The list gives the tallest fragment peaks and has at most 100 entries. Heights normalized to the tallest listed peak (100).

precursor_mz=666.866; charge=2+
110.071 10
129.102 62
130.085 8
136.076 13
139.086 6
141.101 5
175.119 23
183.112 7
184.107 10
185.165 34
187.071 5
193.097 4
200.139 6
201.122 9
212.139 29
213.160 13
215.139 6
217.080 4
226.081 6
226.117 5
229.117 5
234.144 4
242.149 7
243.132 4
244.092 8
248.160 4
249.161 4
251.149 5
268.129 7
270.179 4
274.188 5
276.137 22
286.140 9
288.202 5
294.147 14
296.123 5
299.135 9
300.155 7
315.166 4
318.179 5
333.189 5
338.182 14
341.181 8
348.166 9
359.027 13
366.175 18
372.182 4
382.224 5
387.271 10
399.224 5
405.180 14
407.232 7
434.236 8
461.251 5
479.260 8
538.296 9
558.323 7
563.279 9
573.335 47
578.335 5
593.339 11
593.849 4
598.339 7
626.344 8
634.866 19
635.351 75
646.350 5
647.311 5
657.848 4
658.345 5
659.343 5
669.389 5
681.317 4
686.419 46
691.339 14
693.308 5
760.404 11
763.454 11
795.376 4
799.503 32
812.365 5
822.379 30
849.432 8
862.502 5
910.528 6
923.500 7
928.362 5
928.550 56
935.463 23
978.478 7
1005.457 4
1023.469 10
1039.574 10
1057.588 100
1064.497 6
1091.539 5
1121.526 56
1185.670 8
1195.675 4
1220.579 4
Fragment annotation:
* 175.12 = y1 +R
* 274.19 = y2 +V
* 387.27 = y3 +L
* 573.34 = y5 +GE
* 686.42 = y6 +I
* 799.50 = y7 +L
* 928.55 = y8 +E
* 1057.59 = y9 +E
* 276.14 = b2 +M(ox)K
* 405.18 = b3 +E
* 647.31 = b5 +EL
* 669.39 = y6-NH3
* 910.53 = y8-H2O
* 1039.57 = y9-H2O
* 212.14 = b2-CH4SO
* 341.18 = b3-CH4SO
* 372.18 = b6-NH3(2+)
* 634.87 = precursor-CH4SO(2+)
* 658.35 = precursor-NH3(2+)
* 300.16 = internal IGE
* 399.22 = internal GELV
Proposed peptide: M(ox)KEELIGELVR
Probability: 99%
Next best: -
Formula: C57H101N15O19S | Calculated mass: 1331.7119 Da | Matched intensity: 37% | Source protein: Kinesin-like protein KIF7 (Kif7, B7ZNG0) | Protein positions: 724-734 | Taxon: Mus musculus | Measured neutral mass: 1331.717 Da

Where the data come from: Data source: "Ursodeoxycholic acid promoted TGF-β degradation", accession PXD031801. Origin (species): Mus musculus. Proteolytic enzyme: trypsin. Spectra were acquired by HCD fragmentation; the instrument was Orbitrap Fusion Lumos.